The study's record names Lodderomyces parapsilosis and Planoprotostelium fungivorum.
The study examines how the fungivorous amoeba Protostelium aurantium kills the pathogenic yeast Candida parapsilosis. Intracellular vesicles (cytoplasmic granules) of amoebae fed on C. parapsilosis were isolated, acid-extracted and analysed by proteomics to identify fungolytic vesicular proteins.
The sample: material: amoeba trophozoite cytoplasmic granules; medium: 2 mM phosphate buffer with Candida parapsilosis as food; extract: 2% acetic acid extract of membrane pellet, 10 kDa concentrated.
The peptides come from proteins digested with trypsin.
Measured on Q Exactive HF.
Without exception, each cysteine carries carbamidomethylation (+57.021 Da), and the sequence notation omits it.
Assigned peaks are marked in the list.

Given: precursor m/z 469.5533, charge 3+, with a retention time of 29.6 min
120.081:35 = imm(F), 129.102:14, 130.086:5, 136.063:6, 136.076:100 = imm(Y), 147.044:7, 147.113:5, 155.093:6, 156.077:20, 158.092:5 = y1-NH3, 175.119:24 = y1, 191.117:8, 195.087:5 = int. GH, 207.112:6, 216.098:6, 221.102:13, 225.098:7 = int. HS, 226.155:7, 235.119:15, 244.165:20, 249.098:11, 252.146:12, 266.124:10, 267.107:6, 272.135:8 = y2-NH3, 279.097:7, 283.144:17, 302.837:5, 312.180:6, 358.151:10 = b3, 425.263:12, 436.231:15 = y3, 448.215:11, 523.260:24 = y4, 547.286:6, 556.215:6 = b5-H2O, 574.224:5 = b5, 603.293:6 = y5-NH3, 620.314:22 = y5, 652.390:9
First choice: YGHSEVNPSFNR
Probability: 0.99
Also possible: none
Modifications: none
Precursor error: +0.4 ppm
Share of listed intensity explained: 52%
Cleavages seen: 6 of 11
Source protein: Peroxidase (PROFUN_02873, A0A2P6NRY4)
Residues: 397-408
Organism: Planoprotostelium fungivorum
Residues the ladder does not order: Y1-H3, S4-E5, V6-N7, F10-N11